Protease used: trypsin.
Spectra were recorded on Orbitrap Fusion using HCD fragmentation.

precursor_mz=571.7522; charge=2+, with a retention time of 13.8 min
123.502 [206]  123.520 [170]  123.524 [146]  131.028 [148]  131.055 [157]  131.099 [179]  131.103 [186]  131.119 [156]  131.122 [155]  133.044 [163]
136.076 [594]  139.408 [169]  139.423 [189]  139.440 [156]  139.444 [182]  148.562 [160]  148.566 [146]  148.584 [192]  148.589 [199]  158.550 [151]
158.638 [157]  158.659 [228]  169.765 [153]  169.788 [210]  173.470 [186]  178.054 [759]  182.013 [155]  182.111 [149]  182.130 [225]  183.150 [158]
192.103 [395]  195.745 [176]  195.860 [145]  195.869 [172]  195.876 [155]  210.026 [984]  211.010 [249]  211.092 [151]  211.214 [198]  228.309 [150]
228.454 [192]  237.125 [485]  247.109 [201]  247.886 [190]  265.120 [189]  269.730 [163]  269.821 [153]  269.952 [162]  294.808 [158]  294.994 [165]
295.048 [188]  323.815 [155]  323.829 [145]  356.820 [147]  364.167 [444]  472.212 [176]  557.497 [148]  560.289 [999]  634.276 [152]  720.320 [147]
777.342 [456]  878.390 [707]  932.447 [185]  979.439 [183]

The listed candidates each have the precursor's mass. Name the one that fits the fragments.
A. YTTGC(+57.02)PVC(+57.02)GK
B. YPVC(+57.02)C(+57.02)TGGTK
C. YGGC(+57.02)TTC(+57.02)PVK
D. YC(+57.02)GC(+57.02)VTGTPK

Select A (YTTGC(+57.02)PVC(+57.02)GK). b and y ions matched to peaks: 7 for A, 1 for B, 1 for C and 1 for D.

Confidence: almost certain, 99%
Explained peaks: 560.29 is y5 | 878.39 is y8 | 136.08 is imm(Y) | 237.13 is a2 | 777.34 is y7 | 364.17 is y3 | 247.11 is b2-18 | 265.12 is b2 | 979.44 is y9 | 133.04 is imm(C(cam)) | 720.32 is y6